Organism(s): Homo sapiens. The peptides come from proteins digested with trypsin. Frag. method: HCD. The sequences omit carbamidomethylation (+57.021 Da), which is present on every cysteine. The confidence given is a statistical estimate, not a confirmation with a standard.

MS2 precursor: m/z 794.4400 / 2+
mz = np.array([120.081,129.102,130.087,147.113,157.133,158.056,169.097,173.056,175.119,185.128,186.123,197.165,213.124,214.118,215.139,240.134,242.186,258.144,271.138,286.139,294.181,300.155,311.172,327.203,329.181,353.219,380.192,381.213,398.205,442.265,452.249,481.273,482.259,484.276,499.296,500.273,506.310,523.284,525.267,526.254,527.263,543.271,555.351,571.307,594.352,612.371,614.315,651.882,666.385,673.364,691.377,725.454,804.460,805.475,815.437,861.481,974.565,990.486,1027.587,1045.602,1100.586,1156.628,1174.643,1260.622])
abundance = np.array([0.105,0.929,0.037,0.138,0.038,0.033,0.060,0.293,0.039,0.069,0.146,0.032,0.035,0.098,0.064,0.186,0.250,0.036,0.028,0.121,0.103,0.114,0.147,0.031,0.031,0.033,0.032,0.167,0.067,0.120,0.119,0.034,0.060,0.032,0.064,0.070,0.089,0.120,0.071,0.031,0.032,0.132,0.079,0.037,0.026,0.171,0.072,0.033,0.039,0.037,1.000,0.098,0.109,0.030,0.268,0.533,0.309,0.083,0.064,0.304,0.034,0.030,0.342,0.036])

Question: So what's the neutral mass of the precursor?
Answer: First m/z − 1.00728, then × 2: 1586.865 Da.

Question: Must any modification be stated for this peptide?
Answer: Yes. The peptide carries the following: carbamylation on the N-terminus.

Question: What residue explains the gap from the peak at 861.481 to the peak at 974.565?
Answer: Taking the difference yields 113.084, in agreement with leucine or isoleucine (L/I), residue mass 113.084.

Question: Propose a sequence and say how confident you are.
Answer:
1. [Carbamyl]-ELKEALGIPAAASFK [very high]

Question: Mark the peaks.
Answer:
- 120.081: imm F
- 129.102: y(1)-H2O
- 130.087: y(1)-NH3
- 147.113: y(1)
- 157.133: internal AL-CO
- 169.097: internal PA
- 173.056: b(1)
- 185.128: internal AL
- 214.118: internal AAA
- 240.134: internal PAA
- 242.186: internal LK
- 258.144: a(2)
- 286.139: b(2)
- 294.181: y(2)
- 311.172: internal PAAA
- 329.181: internal KEA
- 353.219: internal IPAA
- 381.213: y(3)
- 398.205: internal PAAAS
- 442.265: internal LKEA
- 452.249: y(4)
- 523.284: y(5)
- 525.267: b(4)-H2O
- 526.254: b(4)-NH3
- 543.271: b(4)
- 614.315: b(5)
- 673.364: y(7)-H2O
- 691.377: y(7)
- 804.460: y(8)
- 861.481: y(9)
- 974.565: y(10)
- 1027.587: y(11)-H2O
- 1045.602: y(11)
- 1156.628: y(12)-H2O
- 1174.643: y(12)

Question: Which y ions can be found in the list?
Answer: y1, y2, y3, y4, y5, y7, y8, y9, y10, y11 and y12.

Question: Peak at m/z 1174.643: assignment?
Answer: The identity of the m/z 1174.643 peak is y(12): the last 12 residues (EALGIPAAASFK), charge 1+.